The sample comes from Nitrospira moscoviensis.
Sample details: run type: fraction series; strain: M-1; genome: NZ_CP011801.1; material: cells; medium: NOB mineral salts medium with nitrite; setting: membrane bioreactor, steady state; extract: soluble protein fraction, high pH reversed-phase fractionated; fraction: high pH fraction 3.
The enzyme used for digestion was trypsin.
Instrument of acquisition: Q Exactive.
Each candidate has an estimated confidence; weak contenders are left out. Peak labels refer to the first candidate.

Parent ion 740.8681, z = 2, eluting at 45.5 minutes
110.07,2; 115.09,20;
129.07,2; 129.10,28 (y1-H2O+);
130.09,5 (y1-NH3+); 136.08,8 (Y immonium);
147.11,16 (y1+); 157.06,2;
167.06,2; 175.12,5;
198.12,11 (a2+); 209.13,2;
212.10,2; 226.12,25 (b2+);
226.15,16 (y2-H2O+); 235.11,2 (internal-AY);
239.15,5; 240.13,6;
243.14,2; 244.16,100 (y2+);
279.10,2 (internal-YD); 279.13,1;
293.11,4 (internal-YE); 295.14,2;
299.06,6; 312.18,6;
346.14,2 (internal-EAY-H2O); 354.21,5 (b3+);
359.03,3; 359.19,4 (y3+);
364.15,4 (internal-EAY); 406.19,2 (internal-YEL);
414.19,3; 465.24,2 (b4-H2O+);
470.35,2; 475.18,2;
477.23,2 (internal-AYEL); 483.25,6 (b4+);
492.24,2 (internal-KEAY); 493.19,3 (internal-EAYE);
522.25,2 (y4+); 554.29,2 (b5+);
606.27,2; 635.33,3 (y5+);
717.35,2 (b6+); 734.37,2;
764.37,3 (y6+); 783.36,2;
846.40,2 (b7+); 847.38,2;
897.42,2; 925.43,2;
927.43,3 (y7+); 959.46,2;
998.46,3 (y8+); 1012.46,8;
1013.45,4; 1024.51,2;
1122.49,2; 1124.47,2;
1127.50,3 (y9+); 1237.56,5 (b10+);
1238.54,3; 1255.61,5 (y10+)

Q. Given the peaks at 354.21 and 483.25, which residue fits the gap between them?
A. Observed difference: 129.04. Matching residue: glutamate (E). Residue mass: 129.04.

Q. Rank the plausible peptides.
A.
* PQKEAYELYDPK (prob. 0.99)

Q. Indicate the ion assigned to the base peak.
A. m/z 244.16 is identified as y2+, representing the last 2 residues (PK), charge 1+.

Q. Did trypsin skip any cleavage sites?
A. 1, on the C-terminal side of K3.

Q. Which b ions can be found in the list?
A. b2, b3, b4, b5, b6, b7 and b10.

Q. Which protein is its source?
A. Alginate export domain-containing protein (NITMOv2_4425, A0A0K2GIM6), residues 56 to 67.